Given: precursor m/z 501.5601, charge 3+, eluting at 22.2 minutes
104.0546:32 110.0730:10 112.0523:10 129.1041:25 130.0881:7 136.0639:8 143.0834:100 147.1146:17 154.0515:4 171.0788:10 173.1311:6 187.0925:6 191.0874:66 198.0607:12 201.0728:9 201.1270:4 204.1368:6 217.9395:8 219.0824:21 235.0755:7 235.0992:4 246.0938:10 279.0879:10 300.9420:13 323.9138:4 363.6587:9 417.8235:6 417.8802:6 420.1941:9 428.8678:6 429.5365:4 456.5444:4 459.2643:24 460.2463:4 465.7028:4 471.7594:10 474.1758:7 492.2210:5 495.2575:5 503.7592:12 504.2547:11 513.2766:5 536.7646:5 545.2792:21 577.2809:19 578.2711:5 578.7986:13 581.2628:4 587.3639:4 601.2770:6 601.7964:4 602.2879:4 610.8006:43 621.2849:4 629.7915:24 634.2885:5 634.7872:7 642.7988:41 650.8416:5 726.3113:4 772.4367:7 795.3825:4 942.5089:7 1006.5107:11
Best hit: SMMM[Oxidation]SM[Oxidation]GQKPSQK
ID confidence: good
Calculated monoisotopic mass: 1501.6397 Da
Error: +12.5 ppm
Explained intensity: 51%
Cleavages seen: 8 of 12
Precursor neutral mass: 1501.658 Da
Fragment annotation: 104.0546 [Imm-M], 129.1041 [y1-H2O], 130.0881 [y1-NH3], 147.1146 [y1], 191.0874 [a2], 201.0728 [b2-H2O], 219.0824 [b2], 428.8678 [y11 3+], 459.2643 [y4], 460.2463 [y8 2+], 471.7594 [y9-CH4SO 2+], 503.7592 [y9 2+], 545.2792 [y10-CH4SO 2+], 577.2809 [y10 2+], 587.3639 [y5], 610.8006 [y11-CH4SO 2+], 634.2885 [y11-NH3 2+], 634.7872 [y11-NH3 2+ iso1], 642.7988 [y11 2+], 772.4367 [y7], 942.5089 [y9-CH4SO], 1006.5107 [y9]

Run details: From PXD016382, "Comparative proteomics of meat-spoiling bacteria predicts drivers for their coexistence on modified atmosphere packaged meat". Sample details: material: bacterial cells; medium: meat simulation medium; time: exponential growth phase. enzyme=trypsin. The fragmentation method was HCD, and the measurements were made on Q Exactive HF-X.